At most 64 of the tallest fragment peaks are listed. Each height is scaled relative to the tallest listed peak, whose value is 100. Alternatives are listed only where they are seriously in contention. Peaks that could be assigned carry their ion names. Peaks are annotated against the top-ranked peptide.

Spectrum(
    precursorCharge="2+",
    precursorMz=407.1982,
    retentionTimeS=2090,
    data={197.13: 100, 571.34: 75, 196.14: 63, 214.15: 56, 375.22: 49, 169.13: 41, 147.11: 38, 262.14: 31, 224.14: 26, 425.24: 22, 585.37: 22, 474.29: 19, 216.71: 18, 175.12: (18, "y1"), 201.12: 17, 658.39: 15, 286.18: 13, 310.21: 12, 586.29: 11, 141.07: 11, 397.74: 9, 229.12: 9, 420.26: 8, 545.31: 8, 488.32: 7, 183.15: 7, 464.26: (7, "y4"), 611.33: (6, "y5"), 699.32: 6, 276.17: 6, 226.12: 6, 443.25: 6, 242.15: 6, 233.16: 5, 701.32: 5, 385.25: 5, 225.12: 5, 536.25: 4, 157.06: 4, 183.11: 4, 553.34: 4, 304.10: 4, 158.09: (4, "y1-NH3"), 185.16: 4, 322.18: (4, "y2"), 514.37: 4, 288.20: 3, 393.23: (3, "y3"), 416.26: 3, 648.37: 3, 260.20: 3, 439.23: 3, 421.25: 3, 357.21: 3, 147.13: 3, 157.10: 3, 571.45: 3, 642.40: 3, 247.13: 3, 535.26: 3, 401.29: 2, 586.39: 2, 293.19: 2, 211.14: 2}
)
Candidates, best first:
1. SDFAAFR (90%)
Theoretical neutral mass: 812.3817 Da; Error: +0.2 ppm; Share of listed intensity explained: 5%; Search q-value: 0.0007; Taxon: Bos taurus; Order taken from the database: S1-D2

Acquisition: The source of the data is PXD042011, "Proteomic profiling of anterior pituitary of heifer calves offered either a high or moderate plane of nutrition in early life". Source organism: Bos taurus. The sample: material: anterior pituitary; time: 21 weeks of age. Cleavage enzyme: trypsin. Precursors were fragmented using HCD; instrument: Q Exactive HF.